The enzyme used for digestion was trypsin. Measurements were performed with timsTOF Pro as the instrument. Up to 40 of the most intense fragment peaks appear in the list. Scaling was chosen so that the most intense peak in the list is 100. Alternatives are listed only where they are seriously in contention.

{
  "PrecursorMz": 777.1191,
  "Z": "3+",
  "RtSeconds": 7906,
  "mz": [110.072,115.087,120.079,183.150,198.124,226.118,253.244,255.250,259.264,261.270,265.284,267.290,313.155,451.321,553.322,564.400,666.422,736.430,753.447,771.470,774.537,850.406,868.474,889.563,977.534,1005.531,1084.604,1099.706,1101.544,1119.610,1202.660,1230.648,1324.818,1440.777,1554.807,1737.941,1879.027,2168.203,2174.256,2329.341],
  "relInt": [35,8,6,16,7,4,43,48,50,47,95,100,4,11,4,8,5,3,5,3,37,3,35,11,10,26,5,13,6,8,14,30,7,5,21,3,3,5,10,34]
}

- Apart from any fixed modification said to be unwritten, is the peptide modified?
  Yes; a TMTpro tag on the N-terminus and a TMTpro tag on K15.

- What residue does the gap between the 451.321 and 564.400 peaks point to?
  Peak-to-peak difference 113.079; matches leucine or isoleucine (L/I), residue mass 113.084.

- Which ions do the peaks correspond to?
  - 451.321: y1
- 564.400: y2
- 774.537: y4
- 889.563: y5
- 1099.706: y7
- 1324.818: y9
- 553.322: b2
- 666.422: b3
- 753.447: b4
- 868.474: b5
- 1005.531: b6
- 1230.648: b8
- 1440.777: b10
- 1879.027: b14
- 977.534: a6
- 2329.341: precursor
- 110.072: immonium H
- 120.079: immonium F

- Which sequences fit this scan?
  (tmtpro)-FTISDHPQPIDPLLK(tmtpro) (99%)

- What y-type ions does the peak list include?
  y1, y2, y4, y5, y7 and y9.

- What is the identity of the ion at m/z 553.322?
  m/z 553.322 is due to b2, that is, the first 2 residues (FT), charge 1+.